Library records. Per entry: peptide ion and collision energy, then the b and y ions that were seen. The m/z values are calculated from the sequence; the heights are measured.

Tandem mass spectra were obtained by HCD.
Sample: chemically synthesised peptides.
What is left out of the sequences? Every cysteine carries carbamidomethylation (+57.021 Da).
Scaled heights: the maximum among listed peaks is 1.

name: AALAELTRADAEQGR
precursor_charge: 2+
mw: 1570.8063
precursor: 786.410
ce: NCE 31
mz: [143.081, 175.119, 232.140, 256.166, 327.203, 360.199, 451.726, 456.245, 489.242, 502.249, 558.791, 560.279, 569.329, 623.313, 675.306, 715.373, 746.343, 750.892, 826.478, 897.515, 1012.542, 1083.579, 1212.622, 1340.680, 1397.702]
I: [0.050, 0.180, 0.070, 0.240, 0.090, 0.440, 0.020, 0.130, 0.040, 0.020, 0.270, 1.000, 0.040, 0.030, 0.100, 0.070, 0.160, 0.020, 0.090, 0.030, 0.740, 0.050, 0.290, 0.040, 0.050]
annotation: ["b(2)", "y(1)", "y(2)", "b(3)", "b(4)", "y(3)", "y(8)++", "b(5)", "y(4)", "y(9)++", "y(10)++", "y(5)", "b(6)", "y(11)++", "y(6)", "y(13)++", "y(7)", "y(14)++", "b(8)", "b(9)", "b(10)", "b(11)", "b(12)", "b(13)", "b(14)"]

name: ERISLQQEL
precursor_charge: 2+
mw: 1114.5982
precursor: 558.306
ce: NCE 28
mz: [132.102, 261.145, 286.151, 300.179, 364.208, 389.203, 399.235, 428.238, 486.267, 492.759, 517.262, 599.351, 630.346, 727.410, 830.462, 855.468, 984.511]
I: [0.240, 0.080, 0.060, 0.020, 0.190, 0.080, 0.080, 0.190, 0.110, 0.170, 0.020, 0.540, 0.010, 1.000, 0.010, 0.670, 0.320]
annotation: ["y(1)", "y(2)", "b(2)", "b(5)++", "b(6)++", "y(3)", "b(3)", "b(7)++", "b(4)", "b(8)++", "y(4)", "b(5)", "y(5)", "b(6)", "y(7)", "b(7)", "b(8)"]

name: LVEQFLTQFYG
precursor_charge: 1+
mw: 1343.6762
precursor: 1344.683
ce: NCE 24
mz: [213.160, 342.202, 386.171, 470.261, 514.230, 615.277, 617.329, 728.361, 730.413, 831.461, 875.430, 959.520, 1003.488, 1106.588, 1132.531, 1269.651]
I: [0.010, 0.020, 0.020, 0.080, 0.040, 0.050, 0.340, 0.090, 0.420, 0.340, 0.090, 0.550, 0.050, 1.000, 0.050, 0.420]
annotation: ["b(2)", "b(3)", "y(3)", "b(4)", "y(4)", "y(5)", "b(5)", "y(6)", "b(6)", "b(7)", "y(7)", "b(8)", "y(8)", "b(9)", "y(9)", "b(10)"]

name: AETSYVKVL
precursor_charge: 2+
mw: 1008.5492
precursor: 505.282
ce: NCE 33
mz: [132.102, 201.087, 231.170, 302.135, 311.202, 359.265, 458.334, 552.230, 621.397, 651.298, 708.429, 809.477, 878.462]
I: [0.330, 1.000, 0.160, 0.110, 0.020, 0.510, 0.250, 0.040, 0.210, 0.030, 0.200, 0.240, 0.070]
annotation: ["y(1)", "b(2)", "y(2)", "b(3)", "y(5)++", "y(3)", "y(4)", "b(5)", "y(5)", "b(6)", "y(6)", "y(7)", "b(8)"]

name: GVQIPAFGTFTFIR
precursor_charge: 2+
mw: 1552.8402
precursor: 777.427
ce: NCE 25
mz: [157.097, 285.156, 398.240, 578.811, 635.353, 713.398, 784.435, 841.457, 988.525, 1059.562, 1156.615, 1269.699]
I: [0.050, 0.610, 0.120, 0.150, 0.040, 0.020, 0.010, 0.060, 0.040, 0.030, 1.000, 0.050]
annotation: ["b(2)", "b(3)", "b(4)", "y(10)++", "y(11)++", "b(7)", "y(6)", "y(7)", "y(8)", "y(9)", "y(10)", "y(11)"]